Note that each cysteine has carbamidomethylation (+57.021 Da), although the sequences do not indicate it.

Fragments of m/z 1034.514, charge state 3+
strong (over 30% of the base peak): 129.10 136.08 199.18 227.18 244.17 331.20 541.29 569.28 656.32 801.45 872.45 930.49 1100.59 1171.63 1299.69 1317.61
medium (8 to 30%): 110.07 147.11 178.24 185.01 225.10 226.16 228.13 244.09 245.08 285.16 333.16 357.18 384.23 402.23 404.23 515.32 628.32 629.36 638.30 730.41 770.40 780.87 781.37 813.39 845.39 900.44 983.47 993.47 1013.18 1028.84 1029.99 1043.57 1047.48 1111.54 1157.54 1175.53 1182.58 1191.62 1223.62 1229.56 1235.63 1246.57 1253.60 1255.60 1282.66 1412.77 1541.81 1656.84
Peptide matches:
#1 VGGAFHSPFM[Oxidation]QAAKDELQAGIEATNIASPK 99%
Bonds covered: 24 of 29; Precursor neutral mass: 3100.520 Da; Order not shown by the fragments: V1-A4, F5-H6, P8-F9
Explained peaks: y1 (147.11) | y2 (244.17) | y3 (331.20) | y4 (402.23) | y5 (515.32) | y6 (629.36) | y7 (730.41) | y8 (801.45) | y9 (930.49) | y10 (1043.57) | y11 (1100.59) | y12 (1171.63) | y13 (1299.69) | y14 (1412.77) | y15 (1541.81) | y16 (1656.84) | y23 2+ (1223.62) | b4 (285.16) | b6 (569.28) | b7 (656.32) | b9 (900.44) | b10 (1047.48) | b11 (1175.53) | b12 (1246.57) | b13 (1317.61) | b15 2+ (780.87) | b16 2+ (845.39) | b20 2+ (1029.99) | y2-H2O (226.16) | y4-H2O (384.23) | y13-NH3 (1282.66) | y23-CH4SO 2+ (1191.62) | b7-H2O (638.30) | b10-CH4SO (983.47) | b11-CH4SO (1111.54) | b12-CH4SO (1182.58) | b13-CH4SO (1253.60) | a2 (129.10) | a6 (541.29) | a7 (628.32) | a9 (872.45) | parent-CH4SO 3+ (1013.18) | parent-NH3 3+ (1028.84) | int(HS) (225.10) | int(NI) (228.13) | int(DE) (245.08) | int(GGAF) (333.16) | immonium H (110.07) | b15 2+ 13C (781.37)

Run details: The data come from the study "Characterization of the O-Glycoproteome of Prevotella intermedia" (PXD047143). Origin (species): Prevotella intermedia ATCC 25611 = DSM 20706. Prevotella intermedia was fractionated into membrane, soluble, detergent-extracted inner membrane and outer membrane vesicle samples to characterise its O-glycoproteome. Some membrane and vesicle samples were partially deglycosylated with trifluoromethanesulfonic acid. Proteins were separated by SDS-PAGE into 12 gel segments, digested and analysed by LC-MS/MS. Experimental condition: strain: ATCC 25611. The protein sample was treated with trypsin for digestion. Analysis was carried out on Orbitrap Fusion Lumos.